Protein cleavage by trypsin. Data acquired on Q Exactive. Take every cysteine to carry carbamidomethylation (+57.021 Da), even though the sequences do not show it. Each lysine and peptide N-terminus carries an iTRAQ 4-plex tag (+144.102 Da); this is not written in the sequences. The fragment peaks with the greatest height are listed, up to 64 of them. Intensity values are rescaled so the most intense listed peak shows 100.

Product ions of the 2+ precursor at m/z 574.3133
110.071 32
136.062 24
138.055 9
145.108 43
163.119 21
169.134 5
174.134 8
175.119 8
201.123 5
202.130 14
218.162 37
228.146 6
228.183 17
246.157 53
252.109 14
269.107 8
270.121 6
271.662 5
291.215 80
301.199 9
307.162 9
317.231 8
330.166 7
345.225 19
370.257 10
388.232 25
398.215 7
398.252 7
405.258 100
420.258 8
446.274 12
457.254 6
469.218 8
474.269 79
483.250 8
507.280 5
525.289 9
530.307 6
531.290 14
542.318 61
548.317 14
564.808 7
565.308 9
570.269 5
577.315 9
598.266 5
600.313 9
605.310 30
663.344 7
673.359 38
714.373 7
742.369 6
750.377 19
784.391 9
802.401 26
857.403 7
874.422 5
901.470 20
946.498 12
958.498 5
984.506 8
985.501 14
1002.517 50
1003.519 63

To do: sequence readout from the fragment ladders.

For the precursor at m/z 574.3133 in charge state 2+, the neutral mass is 1146.612 Da.

Here is the y series, read from the C-terminus and starting from water plus a proton (19.018):
y1 291.215: +272.197 = K(+144.10)
y2 420.258: +129.043 = E
y3 548.317: +128.059 = Q
y4 663.344: +115.027 = D
y5 750.377: +87.033 = S
y7 946.498: +196.121 = possibly P + V
The whole peptide (MH+) lies 201.12 above the last y ion, matching G with the terminal +144.10

Take a proton (1.007) as the start and read the b series from the N-terminus:
b1 202.130: +201.123 = G with the terminal +144.10
b3 398.252: +196.122 = possibly P + V
b5 600.313: +202.061 = possibly A + M, or D + S
Final b -> MH+ less water: 529.30 = an open gap

Result: G<196.122>SDQEK, incomplete where a mass is shown.

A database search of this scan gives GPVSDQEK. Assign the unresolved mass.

Gap 196.122 -> PV (196.121)
Whole peptide: calculated 1146.612 Da, measured 1146.612.

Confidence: 0.95
Ion assignments: y1 (291.22); y2 (420.26); y3 (548.32); y4 (663.34); y5 (750.38); y7 (946.50); b1 (202.13); b3 (398.25); b5 (600.31); y3-H2O (530.31); y3-NH3 (531.29); a1 (174.13); a3 (370.26); precursor-H2O(2+) (565.31); intact tag (145.11)
Likely co-fragmented peptide: TVEMHNK/2 at m/z 573.81, with b2 (345.23); y2 (405.26); b3 (474.27); y3 (542.32); b4 (605.31); y4 (673.36); b5 (742.37); y5 (802.40); y6 (901.47)